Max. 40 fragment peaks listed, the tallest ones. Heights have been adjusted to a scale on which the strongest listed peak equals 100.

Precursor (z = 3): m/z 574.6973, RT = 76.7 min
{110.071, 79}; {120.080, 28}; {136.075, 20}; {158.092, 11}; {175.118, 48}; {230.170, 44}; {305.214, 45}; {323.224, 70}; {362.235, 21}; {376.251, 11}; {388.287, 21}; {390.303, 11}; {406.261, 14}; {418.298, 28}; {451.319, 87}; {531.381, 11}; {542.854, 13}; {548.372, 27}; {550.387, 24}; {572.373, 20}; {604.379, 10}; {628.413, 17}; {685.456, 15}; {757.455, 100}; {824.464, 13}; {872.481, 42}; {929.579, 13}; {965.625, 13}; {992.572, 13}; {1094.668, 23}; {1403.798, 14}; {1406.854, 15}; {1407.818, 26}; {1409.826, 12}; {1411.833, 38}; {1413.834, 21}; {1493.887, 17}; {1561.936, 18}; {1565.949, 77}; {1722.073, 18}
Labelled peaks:
175.118 y1
628.413 y5
757.455 y6
872.481 y7
965.625 b3
1094.668 b4
604.379 b5 2+
158.092 y1-NH3
1722.073 precursor
305.214 tag ion
ID: (tmtpro)-K(tmtpro)LN(deam)EILQVR (99%)
Mods: a TMTpro tag on the N-terminus, a TMTpro tag on K1 and deamidation on N3
Monoisotopic mass: 1721.0697 Da
Precursor mass error: +0.2 ppm
Explained intensity: 29%
Bond coverage: 5 of 8
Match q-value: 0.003
Taxon: Mus musculus

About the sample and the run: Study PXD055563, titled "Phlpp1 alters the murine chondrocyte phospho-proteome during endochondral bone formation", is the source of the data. The sample derives from Mus musculus. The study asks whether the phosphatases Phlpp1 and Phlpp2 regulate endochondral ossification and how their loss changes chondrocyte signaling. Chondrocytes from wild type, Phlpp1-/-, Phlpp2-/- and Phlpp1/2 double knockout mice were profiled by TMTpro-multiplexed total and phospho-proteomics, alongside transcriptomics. Conditions of this sample: material: chondrocytes; extract: total protein (unenriched); fraction: 11. Protein cleavage by trypsin. The data come from Orbitrap Fusion Lumos.